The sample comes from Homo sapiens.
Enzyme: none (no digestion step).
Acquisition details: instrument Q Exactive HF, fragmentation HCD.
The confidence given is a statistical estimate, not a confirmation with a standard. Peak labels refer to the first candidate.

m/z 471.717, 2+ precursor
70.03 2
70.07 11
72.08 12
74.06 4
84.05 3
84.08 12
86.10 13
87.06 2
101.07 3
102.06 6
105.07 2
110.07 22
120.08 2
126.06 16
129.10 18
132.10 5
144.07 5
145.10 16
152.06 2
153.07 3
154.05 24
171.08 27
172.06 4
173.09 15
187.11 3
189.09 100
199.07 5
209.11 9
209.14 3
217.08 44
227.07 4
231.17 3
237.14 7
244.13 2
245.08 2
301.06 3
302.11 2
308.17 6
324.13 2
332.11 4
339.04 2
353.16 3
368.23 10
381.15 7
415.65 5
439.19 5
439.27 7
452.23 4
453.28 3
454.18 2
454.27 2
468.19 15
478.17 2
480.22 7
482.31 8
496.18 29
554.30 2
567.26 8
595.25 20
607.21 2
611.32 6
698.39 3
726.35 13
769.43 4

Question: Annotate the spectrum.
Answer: immonium V (72.08), immonium E-H2O (84.05), immonium L/I (86.10), immonium E (102.06), immonium H (110.07), y1 (132.10), a2 (189.09), b2-H2O (199.07), int(AH) (209.11), int(HV-CO) (209.14), b2 (217.08), int(ED-H2O) (227.07), y2 (231.17), int(HV) (237.14), int(ED) (245.08), int(AHV) (308.17), int(DAH) (324.13), b3 (332.11), y3 (368.23), int(GDAH) (381.15), y4 (439.27), y5 (554.30), y6 (611.32), y7 (726.35)

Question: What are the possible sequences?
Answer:
* SEDGDAHVL (very high, 99%)

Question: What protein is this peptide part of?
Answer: Proline-, glutamic acid- and leucine-rich protein 1 (PELP1, Q8IZL8), residues 300 to 308.

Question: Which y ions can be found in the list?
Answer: y1, y2, y3, y4, y5, y6 and y7.

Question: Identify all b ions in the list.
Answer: b2 and b3.